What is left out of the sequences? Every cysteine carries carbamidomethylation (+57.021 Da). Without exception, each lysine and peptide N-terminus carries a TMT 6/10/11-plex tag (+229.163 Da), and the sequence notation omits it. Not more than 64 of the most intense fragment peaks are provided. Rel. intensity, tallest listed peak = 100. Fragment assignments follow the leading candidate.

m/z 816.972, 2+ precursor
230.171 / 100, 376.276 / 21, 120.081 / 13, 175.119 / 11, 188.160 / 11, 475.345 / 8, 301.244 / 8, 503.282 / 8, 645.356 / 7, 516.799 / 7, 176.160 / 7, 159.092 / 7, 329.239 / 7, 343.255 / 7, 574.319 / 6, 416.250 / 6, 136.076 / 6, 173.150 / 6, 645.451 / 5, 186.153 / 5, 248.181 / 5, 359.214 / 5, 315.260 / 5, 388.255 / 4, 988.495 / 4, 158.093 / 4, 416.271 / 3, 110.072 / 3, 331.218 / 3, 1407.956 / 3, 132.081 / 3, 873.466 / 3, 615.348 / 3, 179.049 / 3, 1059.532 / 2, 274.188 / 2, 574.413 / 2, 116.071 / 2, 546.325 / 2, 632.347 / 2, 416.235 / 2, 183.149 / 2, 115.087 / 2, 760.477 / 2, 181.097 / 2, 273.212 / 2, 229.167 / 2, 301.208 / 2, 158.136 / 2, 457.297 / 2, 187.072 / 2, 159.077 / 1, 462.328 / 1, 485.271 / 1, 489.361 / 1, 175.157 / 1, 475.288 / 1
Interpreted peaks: y1 +K = 376.276; y2 +V = 475.345; y3 +V = 574.413; y4 +A = 645.451; y5 +D = 760.477; b1 +W = 416.250; b2 +S = 503.282; b3 +A = 574.319; b4 +A = 645.356; b6 +ID = 873.466; b7 +D = 988.495; b8 +A = 1059.532; b2-H2O = 485.271; a1 = 388.255; a2 = 475.288; a3 = 546.325; immonium W = 159.092; tag ion = 230.171
Matches:
#1 WSAAIDDAVVK [99%]
Protein match: Uncharacterized protein (EHUX00137_LOCUS47253, A0A7S3U084) | Position in protein: 124-134 | Organism: Emiliania huxleyi | Measured neutral mass: 1631.929 Da

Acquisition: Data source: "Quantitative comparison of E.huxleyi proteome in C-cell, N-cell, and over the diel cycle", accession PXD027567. This sample is of Emiliania huxleyi origin. The sample was digested using trypsin. Instrument: Q Exactive HF, HCD.